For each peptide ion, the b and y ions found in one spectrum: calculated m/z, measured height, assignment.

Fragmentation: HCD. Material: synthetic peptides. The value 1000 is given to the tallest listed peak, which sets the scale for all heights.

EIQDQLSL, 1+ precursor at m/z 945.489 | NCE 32
mass=219.134, height=250 y2
mass=243.134, height=600 b2
mass=332.218, height=175 y3
mass=371.193, height=900 b3
mass=460.277, height=125 y4
mass=486.219, height=1000 b4
mass=614.278, height=925 b5
mass=727.362, height=625 b6

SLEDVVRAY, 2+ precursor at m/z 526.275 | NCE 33
mass=182.081, height=100 y1
mass=201.123, height=310 b2
mass=253.118, height=30 y2
mass=330.166, height=30 b3
mass=409.219, height=180 y3
mass=445.193, height=40 b4
mass=508.288, height=300 y4
mass=544.261, height=10 b5
mass=607.356, height=290 y5
mass=722.383, height=560 y6
mass=799.431, height=40 b7
mass=851.426, height=1000 y7

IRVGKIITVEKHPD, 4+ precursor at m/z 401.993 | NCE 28
mass=134.045, height=30 y1
mass=231.098, height=1000 y2
mass=248.629, height=30 y4(2+)
mass=270.192, height=150 b2
mass=277.692, height=60 b5(2+)
mass=294.536, height=10 b8(3+)
mass=313.151, height=30 y5(2+)
mass=334.234, height=240 b6(2+)
mass=351.198, height=60 y9(3+)
mass=362.685, height=60 y6(2+)
mass=368.156, height=120 y3
mass=369.261, height=40 b3
mass=390.776, height=160 b7(2+)
mass=413.209, height=190 y7(2+)
mass=426.282, height=140 b4
mass=441.300, height=320 b8(2+)
mass=445.926, height=40 y12(3+)
mass=458.958, height=290 b12(3+)
mass=469.751, height=300 y8(2+)
mass=490.834, height=50 b9(2+)
mass=496.251, height=120 y4
mass=497.960, height=80 y13(3+)
mass=526.293, height=150 y9(2+)
mass=554.377, height=480 b5
mass=618.851, height=30 y11(2+)
mass=619.403, height=70 b11(2+)
mass=625.294, height=250 y5
mass=667.461, height=160 b6
mass=724.362, height=90 y6
mass=825.410, height=100 y7
mass=1109.704, height=10 b10

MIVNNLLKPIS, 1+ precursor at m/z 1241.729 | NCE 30
mass=245.132, height=210 b2
mass=316.187, height=250 y3
mass=344.200, height=160 b3
mass=444.282, height=490 y4
mass=458.243, height=130 b4
mass=557.366, height=110 y5
mass=572.286, height=620 b5
mass=685.370, height=1000 b6
mass=798.454, height=220 b7
mass=898.536, height=40 y8
mass=926.549, height=90 b8
mass=1023.602, height=110 b9
mass=1136.686, height=80 b10

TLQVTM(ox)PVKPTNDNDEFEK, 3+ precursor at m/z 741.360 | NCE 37
mass=147.113, height=240 y1
mass=215.139, height=480 b2
mass=276.155, height=180 y2
mass=343.198, height=310 b3
mass=423.224, height=250 y3
mass=442.266, height=40 b4
mass=543.314, height=10 b5
mass=552.266, height=210 y4
mass=604.757, height=90 y10(2+)
mass=667.293, height=70 y5
mass=668.804, height=230 y11(2+)
mass=766.865, height=180 y13(2+)
mass=781.336, height=190 y6
mass=840.383, height=30 y14(2+)
mass=890.907, height=60 y15(2+)
mass=896.363, height=100 y7
mass=940.441, height=30 y16(2+)
mass=1010.406, height=110 y8
mass=1111.454, height=130 y9
mass=1208.507, height=1000 y10
mass=1336.602, height=170 y11
mass=1435.670, height=30 y12
mass=1532.723, height=140 y13

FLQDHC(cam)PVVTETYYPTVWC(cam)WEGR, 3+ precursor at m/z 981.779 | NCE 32
mass=175.119, height=60 y1
mass=181.095, height=90 y3(2+)
mass=232.140, height=110 y2
mass=261.160, height=30 b2
mass=361.183, height=40 y3
mass=401.171, height=10 b6(2+)
mass=447.190, height=10 y6(2+)
mass=449.697, height=20 b7(2+)
mass=499.232, height=60 b8(2+)
mass=504.245, height=20 b4
mass=547.262, height=90 y4
mass=548.766, height=50 b9(2+)
mass=595.774, height=140 y9(2+)
mass=599.290, height=60 b10(2+)
mass=641.304, height=70 b5
mass=663.811, height=20 b11(2+)
mass=677.306, height=40 y10(2+)
mass=707.293, height=150 y5
mass=714.335, height=30 b12(2+)
mass=801.335, height=230 b6
mass=893.372, height=400 y6
mass=898.388, height=10 b7
mass=992.441, height=120 y7
mass=997.456, height=200 b8
mass=1093.488, height=120 y8
mass=1096.524, height=310 b9
mass=1190.541, height=1000 y9
mass=1197.572, height=40 b10
mass=1326.615, height=30 b11
mass=1353.604, height=210 y10
mass=1427.662, height=30 b12
mass=1516.668, height=60 y11
mass=1590.726, height=30 b13
mass=1617.715, height=10 y12
mass=1753.789, height=30 b14

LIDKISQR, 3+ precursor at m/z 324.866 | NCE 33
mass=175.119, height=440 y1
mass=227.175, height=20 b2
mass=303.178, height=60 y2
mass=316.198, height=140 y5(2+)
mass=373.711, height=100 y6(2+)
mass=390.210, height=860 y3
mass=430.253, height=20 y7(2+)
mass=470.297, height=30 b4
mass=503.294, height=1000 y4
mass=631.389, height=240 y5
mass=746.416, height=310 y6

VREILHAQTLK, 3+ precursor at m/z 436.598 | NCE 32
mass=147.113, height=450 y1
mass=256.177, height=50 b2
mass=260.197, height=130 y2
mass=349.203, height=160 y6(2+)
mass=374.727, height=690 b6(2+)
mass=385.219, height=170 b3
mass=410.245, height=460 b7(2+)
mass=474.275, height=740 b8(2+)
mass=489.303, height=70 y4
mass=498.303, height=400 b4
mass=524.799, height=180 b9(2+)
mass=560.340, height=390 y5
mass=581.341, height=60 b10(2+)
mass=611.388, height=1000 b5
mass=697.399, height=140 y6
mass=748.446, height=260 b6
mass=819.484, height=210 b7

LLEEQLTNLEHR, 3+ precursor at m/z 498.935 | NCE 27
mass=175.119, height=60 y1
mass=227.175, height=250 b2
mass=312.178, height=150 y2
mass=356.218, height=30 b3
mass=385.201, height=60 y6(2+)
mass=441.220, height=150 y3
mass=441.743, height=30 y7(2+)
mass=505.773, height=120 y8(2+)
mass=554.305, height=90 y4
mass=570.294, height=190 y9(2+)
mass=613.319, height=60 b5
mass=634.815, height=1000 y10(2+)
mass=668.347, height=220 y5
mass=691.357, height=530 y11(2+)
mass=726.403, height=20 b6
mass=769.395, height=330 y6
mass=882.479, height=170 y7
mass=1010.538, height=60 y8
mass=1139.580, height=20 y9

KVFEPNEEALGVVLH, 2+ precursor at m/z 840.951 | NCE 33
mass=156.077, height=1000 y1
mass=228.171, height=50 b2
mass=269.161, height=380 y2
mass=368.229, height=130 y3
mass=375.239, height=50 b3
mass=467.298, height=30 y4
mass=487.235, height=20 b8(2+)
mass=504.282, height=110 b4
mass=522.753, height=30 b9(2+)
mass=524.319, height=120 y5
mass=579.295, height=20 b10(2+)
mass=589.314, height=100 y11(2+)
mass=607.806, height=50 b11(2+)
mass=637.403, height=60 y6
mass=657.340, height=20 b12(2+)
mass=708.440, height=50 y7
mass=715.377, height=10 b6
mass=837.483, height=30 y8
mass=844.420, height=20 b7
mass=966.525, height=20 y9
mass=973.463, height=30 b8
mass=1044.500, height=50 b9
mass=1080.568, height=20 y10
mass=1157.584, height=40 b10
mass=1177.621, height=180 y11
mass=1214.605, height=90 b11
mass=1306.664, height=20 y12
mass=1313.674, height=70 b12
mass=1412.742, height=40 b13
mass=1453.732, height=30 y13
mass=1525.826, height=10 b14

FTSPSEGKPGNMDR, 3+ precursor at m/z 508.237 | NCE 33
mass=175.119, height=190 y1
mass=249.123, height=120 b2
mass=290.146, height=20 y2
mass=345.155, height=120 y6(2+)
mass=409.203, height=20 y7(2+)
mass=421.186, height=30 y3
mass=437.714, height=50 y8(2+)
mass=502.235, height=120 y9(2+)
mass=520.240, height=20 b5
mass=535.229, height=20 y4
mass=545.751, height=290 y10(2+)
mass=592.251, height=70 y5
mass=594.277, height=510 y11(2+)
mass=637.793, height=380 y12(2+)
mass=688.317, height=70 y13(2+)
mass=689.304, height=1000 y6
mass=817.398, height=40 y7
mass=874.420, height=150 y8
mass=1003.463, height=70 y9
mass=1090.495, height=100 y10
mass=1187.547, height=20 y11

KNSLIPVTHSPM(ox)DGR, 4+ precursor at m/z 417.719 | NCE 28
mass=175.119, height=110 y1
mass=232.140, height=420 y2
mass=243.145, height=160 b2
mass=296.131, height=160 y5(2+)
mass=330.177, height=100 b3
mass=339.647, height=20 y6(2+)
mass=347.167, height=40 y3
mass=371.510, height=490 y10(3+)
mass=408.177, height=130 y7(2+)
mass=409.205, height=80 y11(3+)
mass=443.261, height=1000 b4
mass=458.701, height=360 y8(2+)
mass=494.203, height=20 y4
mass=508.235, height=160 y9(2+)
mass=556.345, height=200 b5
mass=556.761, height=890 y10(2+)
mass=591.255, height=330 y5
mass=678.288, height=330 y6
mass=815.346, height=120 y7
mass=916.394, height=110 y8